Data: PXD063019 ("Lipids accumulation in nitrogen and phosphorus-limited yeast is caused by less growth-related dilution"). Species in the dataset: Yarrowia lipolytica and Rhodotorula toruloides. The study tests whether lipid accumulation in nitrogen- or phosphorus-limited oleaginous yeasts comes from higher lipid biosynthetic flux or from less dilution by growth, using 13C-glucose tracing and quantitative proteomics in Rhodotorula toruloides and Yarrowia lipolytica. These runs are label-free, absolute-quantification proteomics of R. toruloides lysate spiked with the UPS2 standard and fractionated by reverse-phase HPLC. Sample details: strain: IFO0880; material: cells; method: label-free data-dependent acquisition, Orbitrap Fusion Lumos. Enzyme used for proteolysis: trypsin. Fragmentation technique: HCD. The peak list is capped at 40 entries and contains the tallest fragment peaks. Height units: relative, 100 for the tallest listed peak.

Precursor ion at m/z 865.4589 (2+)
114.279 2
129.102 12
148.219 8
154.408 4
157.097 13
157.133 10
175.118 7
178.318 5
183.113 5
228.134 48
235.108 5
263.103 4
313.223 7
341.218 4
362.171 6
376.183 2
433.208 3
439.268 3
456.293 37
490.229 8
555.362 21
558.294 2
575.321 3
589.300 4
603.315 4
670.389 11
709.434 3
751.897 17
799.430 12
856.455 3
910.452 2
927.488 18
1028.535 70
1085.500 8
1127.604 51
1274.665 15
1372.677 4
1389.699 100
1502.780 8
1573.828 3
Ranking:
* GVAIN(deam)FVTQEDVPALR (prob. 0.99)
Mods: deamidation on N5
Chemical formula: C77H124N20O25
Theoretical neutral mass: 1728.9046 Da
Intensity explained: 88%
Bond coverage: 12 of 15
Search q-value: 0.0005
Measured neutral mass: 1728.903 Da
Order not shown by the fragments: G1-V2, P13-L15
Peak annotations:
  129.102 a2
  157.097 b2
  175.118 y1
  228.134 b3
  235.108 int(N(deam)F-CO)
  263.103 int(N(deam)F)
  313.223 a4
  341.218 b4
  362.171 int(N(deam)FV)
  439.268 y4-NH3
  456.293 y4
  555.362 y5
  575.321 a6
  603.315 b6
  670.389 y6
  751.897 y13²⁺
  799.430 y7
  856.455 p-H2O²⁺
  910.452 y8-NH3
  927.488 y8
  1028.535 y9
  1127.604 y10
  1274.665 y11
  1372.677 y12-NH3
  1389.699 y12
  1502.780 y13
  1573.828 y14